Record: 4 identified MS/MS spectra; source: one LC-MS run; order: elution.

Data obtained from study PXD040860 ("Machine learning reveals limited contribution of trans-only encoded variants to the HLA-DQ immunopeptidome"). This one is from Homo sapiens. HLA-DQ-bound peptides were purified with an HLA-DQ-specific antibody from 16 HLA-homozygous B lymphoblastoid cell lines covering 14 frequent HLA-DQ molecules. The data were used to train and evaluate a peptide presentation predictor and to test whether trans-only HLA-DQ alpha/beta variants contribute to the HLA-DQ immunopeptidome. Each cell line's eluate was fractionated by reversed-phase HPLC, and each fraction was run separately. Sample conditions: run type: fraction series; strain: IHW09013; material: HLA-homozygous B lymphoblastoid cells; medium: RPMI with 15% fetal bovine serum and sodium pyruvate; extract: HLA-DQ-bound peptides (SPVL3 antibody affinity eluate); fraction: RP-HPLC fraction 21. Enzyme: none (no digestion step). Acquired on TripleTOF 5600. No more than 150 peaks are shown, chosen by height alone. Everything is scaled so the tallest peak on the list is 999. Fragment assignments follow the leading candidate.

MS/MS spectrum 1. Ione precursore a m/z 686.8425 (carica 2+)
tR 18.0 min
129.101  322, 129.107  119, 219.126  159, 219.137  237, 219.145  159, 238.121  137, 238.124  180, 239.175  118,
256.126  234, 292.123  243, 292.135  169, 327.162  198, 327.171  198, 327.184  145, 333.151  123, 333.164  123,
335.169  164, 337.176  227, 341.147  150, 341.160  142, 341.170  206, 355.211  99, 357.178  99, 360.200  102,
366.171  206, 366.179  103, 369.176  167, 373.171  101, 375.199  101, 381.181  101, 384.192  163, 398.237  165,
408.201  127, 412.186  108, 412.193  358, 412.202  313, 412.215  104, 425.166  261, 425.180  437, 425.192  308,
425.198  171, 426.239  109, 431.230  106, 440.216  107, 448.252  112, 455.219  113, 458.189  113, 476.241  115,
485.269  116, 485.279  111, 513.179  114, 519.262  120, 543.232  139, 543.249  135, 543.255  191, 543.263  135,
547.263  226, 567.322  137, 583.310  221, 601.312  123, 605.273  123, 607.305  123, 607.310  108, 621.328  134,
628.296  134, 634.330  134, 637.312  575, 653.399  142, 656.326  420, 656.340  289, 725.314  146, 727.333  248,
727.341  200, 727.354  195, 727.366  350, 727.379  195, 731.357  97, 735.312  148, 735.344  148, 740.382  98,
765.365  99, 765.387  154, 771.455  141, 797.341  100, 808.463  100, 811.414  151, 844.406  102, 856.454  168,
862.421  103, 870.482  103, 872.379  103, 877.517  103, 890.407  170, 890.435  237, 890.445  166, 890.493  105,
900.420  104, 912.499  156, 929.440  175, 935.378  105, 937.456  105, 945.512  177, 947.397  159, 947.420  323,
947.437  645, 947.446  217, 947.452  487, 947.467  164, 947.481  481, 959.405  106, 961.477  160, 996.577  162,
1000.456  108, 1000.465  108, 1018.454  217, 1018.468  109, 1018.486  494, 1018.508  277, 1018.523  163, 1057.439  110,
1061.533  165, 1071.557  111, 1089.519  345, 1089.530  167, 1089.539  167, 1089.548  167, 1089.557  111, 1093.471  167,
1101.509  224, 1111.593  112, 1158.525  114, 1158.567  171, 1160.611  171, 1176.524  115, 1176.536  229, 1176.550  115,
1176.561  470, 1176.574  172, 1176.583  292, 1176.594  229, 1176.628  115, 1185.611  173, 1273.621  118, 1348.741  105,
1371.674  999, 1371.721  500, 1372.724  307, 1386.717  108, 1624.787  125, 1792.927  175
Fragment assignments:
y4 341.16
y5 +A 412.19
y6 +M 543.23
y7 +L 656.33
y8 +A 727.35
y9 +Y 890.41
y10 +G 947.44
y11 +A 1018.49
y12 +A 1089.52
y13 +S 1176.54
y14 +P 1273.62
y14 2+ 637.31
b4 355.21
b5 +A 426.24
b10 961.48
b12 +AG 1089.54
b13 +A 1160.61
y13-H2O 1158.57
b4-H2O 337.18
b7-H2O 628.30
b12-H2O 1071.56
a5 398.24
a12 1061.53
internal-PSA-H2O 238.12
internal-PSA 256.13
internal-PSAA 327.16
internal-PSAAG 384.19
Best hit: VPSAAGYALMAGAHG [0.99]

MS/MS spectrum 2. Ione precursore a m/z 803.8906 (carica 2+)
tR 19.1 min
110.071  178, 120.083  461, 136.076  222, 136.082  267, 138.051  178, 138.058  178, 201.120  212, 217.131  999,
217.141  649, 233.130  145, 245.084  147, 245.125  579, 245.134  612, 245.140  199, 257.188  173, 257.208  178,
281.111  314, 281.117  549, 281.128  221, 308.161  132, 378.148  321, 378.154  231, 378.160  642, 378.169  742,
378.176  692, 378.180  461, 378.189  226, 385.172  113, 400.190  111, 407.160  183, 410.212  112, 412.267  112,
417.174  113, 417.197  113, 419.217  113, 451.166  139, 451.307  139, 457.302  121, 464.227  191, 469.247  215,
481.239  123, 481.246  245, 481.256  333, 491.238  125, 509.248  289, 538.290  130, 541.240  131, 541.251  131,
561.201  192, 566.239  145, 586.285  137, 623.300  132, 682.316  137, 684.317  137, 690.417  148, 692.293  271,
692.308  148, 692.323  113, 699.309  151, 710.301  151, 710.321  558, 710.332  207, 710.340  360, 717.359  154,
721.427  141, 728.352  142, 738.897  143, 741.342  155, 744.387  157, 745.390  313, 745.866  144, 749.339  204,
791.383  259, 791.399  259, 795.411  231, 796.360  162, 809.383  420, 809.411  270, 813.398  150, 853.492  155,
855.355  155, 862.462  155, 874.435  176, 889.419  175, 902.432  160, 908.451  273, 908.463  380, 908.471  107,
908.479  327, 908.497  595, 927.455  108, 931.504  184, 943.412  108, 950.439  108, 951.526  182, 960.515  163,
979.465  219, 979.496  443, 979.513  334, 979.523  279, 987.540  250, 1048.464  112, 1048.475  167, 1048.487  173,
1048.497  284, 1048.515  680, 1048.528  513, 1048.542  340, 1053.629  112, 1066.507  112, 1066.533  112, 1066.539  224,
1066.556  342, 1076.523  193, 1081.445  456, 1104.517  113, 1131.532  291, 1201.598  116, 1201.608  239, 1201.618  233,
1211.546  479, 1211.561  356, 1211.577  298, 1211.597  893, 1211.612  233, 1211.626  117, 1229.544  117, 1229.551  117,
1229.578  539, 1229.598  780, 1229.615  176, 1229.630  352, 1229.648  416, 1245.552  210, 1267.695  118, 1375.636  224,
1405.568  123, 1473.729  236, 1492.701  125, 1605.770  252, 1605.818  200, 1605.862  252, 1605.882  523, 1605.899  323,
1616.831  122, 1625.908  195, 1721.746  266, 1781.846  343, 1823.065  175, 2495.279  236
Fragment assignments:
y2 +FD 281.11
y3 +P 378.17
y4 +Y 541.24
y6 +AS 699.31
b5 509.25
b7 +GG 623.30
b8 +S 710.32
b9 +V 809.38
b10 +V 908.46
b11 +A 979.50
b12 +S 1066.54
b13 +Y 1229.60
b15 +PF 1473.73
b5-H2O 491.24
b8-H2O 692.31
b9-H2O 791.38
b11-H2O 2+ 481.25
b12-H2O 1048.52
b13-H2O 1211.58
b15-H2O 2+ 728.35
a5 481.26
a13 1201.60
Imm-H 110.07
Imm-F 120.08
Imm-Y 136.08
Best hit: SGNLHGGSVVASYPFD [0.99]

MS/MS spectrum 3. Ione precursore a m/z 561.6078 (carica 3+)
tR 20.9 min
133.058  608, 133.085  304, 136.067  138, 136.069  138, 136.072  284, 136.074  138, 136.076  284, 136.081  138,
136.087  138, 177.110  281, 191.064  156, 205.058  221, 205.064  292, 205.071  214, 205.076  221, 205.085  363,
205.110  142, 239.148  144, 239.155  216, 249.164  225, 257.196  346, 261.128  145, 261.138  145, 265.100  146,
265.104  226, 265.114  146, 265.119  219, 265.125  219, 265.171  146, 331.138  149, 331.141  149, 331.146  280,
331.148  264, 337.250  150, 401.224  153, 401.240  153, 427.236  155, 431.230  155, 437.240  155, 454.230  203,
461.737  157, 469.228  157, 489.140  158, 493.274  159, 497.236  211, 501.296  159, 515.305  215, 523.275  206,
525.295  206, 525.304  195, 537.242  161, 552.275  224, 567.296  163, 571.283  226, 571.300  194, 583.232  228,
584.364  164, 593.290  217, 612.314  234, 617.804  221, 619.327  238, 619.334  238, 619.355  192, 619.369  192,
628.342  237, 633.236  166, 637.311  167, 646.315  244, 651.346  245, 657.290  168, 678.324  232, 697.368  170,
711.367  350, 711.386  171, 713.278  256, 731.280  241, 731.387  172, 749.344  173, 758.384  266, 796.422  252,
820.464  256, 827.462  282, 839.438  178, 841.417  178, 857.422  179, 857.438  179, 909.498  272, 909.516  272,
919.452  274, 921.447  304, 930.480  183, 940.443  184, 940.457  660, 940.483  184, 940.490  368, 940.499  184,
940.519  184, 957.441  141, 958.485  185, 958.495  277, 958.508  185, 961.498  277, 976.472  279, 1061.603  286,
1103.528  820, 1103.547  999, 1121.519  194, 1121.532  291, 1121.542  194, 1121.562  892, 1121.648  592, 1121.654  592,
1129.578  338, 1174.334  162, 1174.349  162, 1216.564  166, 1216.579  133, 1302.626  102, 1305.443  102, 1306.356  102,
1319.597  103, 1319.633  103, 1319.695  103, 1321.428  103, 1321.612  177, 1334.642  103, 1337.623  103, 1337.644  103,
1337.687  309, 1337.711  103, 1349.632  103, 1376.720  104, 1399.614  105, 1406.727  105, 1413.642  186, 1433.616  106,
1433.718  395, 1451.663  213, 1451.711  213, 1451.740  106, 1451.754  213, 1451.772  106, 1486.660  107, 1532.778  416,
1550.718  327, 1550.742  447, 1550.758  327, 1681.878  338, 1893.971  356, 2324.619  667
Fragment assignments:
y1 +N 133.06
y13 1399.61
y14 +S 1486.66
b6 571.30
b7 +G 628.34
b9 +TQ 857.44
b10 +T 958.49
b11 +Y 1121.54
b13 +IC 1337.69
b14 +N 1451.66
b15 +V 1550.76
b8-H2O 711.37
b9-H2O 839.44
b10-H2O 940.48
b11-H2O 1103.53
b12-H2O 1216.58
b13-H2O 1319.63
b14-H2O 1433.72
b15-H2O 1532.78
a10 930.48
Imm-Y 136.08
Best hit: VPSSSLGTQTYICNVN [0.99]

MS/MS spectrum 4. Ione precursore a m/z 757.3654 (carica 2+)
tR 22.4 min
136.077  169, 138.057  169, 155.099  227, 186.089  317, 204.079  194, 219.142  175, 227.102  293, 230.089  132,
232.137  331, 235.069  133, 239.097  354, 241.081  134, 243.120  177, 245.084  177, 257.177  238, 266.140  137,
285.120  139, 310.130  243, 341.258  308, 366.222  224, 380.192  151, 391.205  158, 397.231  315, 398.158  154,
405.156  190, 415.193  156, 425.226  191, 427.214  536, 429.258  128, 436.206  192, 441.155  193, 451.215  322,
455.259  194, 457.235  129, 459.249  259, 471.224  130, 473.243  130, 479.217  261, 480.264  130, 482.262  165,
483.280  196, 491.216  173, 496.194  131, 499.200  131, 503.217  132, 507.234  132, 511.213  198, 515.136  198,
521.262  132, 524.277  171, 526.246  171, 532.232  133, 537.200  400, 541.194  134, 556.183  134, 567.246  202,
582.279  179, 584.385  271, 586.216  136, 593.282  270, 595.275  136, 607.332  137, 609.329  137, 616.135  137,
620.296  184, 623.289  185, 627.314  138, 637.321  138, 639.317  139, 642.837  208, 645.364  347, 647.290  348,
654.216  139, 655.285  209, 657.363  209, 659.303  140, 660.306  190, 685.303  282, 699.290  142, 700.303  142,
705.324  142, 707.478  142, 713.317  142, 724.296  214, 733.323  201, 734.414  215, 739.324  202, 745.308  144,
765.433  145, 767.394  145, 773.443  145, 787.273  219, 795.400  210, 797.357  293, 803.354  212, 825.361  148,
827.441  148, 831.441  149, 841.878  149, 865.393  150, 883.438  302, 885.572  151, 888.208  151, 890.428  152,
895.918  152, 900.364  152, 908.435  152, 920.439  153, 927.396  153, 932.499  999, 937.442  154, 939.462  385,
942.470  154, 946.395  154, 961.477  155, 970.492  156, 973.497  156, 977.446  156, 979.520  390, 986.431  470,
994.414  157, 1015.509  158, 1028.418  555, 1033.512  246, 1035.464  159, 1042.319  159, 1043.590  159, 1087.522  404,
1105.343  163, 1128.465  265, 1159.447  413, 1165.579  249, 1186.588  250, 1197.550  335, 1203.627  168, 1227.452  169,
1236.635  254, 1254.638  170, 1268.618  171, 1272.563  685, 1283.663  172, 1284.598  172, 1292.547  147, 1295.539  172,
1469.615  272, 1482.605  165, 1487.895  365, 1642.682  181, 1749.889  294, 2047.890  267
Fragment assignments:
y2 +HE 285.12
y4 +VS 471.22
y5 +D 586.22
y6 +V 685.30
y8 +VV 883.44
y9 +C 986.43
y10 +T 1087.52
y11 +V 1186.59
b4 427.21
b3-H2O 310.13
Best hit: TPEVTCVVVDVSHE [0.90]